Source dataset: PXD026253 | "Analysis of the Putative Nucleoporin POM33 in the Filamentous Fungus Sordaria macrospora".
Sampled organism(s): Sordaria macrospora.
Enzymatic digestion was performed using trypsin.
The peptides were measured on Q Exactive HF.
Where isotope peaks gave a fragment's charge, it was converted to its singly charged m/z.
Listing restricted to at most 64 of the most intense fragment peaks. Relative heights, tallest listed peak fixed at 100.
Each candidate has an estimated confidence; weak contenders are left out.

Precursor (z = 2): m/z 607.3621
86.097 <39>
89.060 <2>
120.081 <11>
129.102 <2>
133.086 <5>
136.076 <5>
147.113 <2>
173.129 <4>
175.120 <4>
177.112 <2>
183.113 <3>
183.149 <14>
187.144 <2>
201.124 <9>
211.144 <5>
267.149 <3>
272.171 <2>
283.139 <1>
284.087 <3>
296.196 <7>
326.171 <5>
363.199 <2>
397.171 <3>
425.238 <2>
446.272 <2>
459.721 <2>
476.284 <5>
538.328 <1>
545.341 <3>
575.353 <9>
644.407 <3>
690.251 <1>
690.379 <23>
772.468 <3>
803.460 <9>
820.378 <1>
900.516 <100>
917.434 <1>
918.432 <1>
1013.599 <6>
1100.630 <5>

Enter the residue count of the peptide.
11 residues in total.

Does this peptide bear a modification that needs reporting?
No, there is none to report.

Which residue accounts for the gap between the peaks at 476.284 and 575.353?
The spacing of 99.069 matches valine (V), whose residue mass is 99.068.

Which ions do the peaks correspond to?
- 175.120: y1 +R
- 363.199: y3 +TS
- 476.284: y4 +L
- 575.353: y5 +V
- 690.379: y6 +D
- 803.460: y7 +I
- 900.516: y8 +P
- 1013.599: y9 +I
- 1100.630: y10 +S
- 201.124: b2 +IS
- 183.113: b2-H2O
- 296.196: b3-H2O
- 173.129: a2
- 183.149: int(IP-CO)
- 211.144: int(IP)
- 326.171: int(PID)
- 425.238: int(PIDV)
- 538.328: int(PIDVL)
- 86.097: imm L/I

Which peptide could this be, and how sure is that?
1) ISIPIDVLTSR, 99%

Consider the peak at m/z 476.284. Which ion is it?
The annotation at m/z 476.284 is y4, which stands for the last 4 residues (LTSR), charge 1+.